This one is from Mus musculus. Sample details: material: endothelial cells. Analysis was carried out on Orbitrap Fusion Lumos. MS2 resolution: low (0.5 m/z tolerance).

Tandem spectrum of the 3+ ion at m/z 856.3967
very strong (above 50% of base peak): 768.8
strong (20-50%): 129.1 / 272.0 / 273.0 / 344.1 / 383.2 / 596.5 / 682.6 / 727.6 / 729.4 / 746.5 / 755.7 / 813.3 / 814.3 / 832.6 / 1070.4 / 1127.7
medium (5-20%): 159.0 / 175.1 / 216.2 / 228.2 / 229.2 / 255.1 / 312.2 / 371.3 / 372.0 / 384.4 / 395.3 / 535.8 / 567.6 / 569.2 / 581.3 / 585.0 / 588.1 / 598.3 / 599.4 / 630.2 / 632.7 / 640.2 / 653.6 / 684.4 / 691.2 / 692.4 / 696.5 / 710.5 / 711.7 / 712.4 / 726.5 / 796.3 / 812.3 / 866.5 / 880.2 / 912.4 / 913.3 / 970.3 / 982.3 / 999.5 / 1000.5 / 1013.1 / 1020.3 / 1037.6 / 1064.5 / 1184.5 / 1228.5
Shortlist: {"ASNAST[Phospho]PTKGNTETGASVSQTNHVK": "50%", "ASNASTPT[Phospho]KGNTETGASVSQTNHVK": "25%", "ASNASTPTKGNT[Phospho]ETGASVSQTNHVK": "10%", "ASNAS[Phospho]TPTKGNTETGASVSQTNHVK": "5%"}
The peaks do not settle the modification site.
From protein: Cyclin-dependent kinase 13 (Cdk13, Q69ZA1)
Protein positions: 490-514
Organism: Mus musculus
Neutral mass: 2566.168 Da
Annotated peaks (top candidate):
- y7, 813.3
- b3, 273.0
- y1-18, 129.1
- y11, 1127.7
- b4, 344.1
- y7 isotope, 814.3
- y3, 383.2
- y10, 1070.4
- y7-17, 796.3
- y9, 999.5
- y10^2, 535.8
- b2, 159.0
- y5, 598.3
- b7-18, 691.2
- y12, 1228.5
- b3-18, 255.1
- y8 or b19-18^2, 912.4
- y9 isotope, 1000.5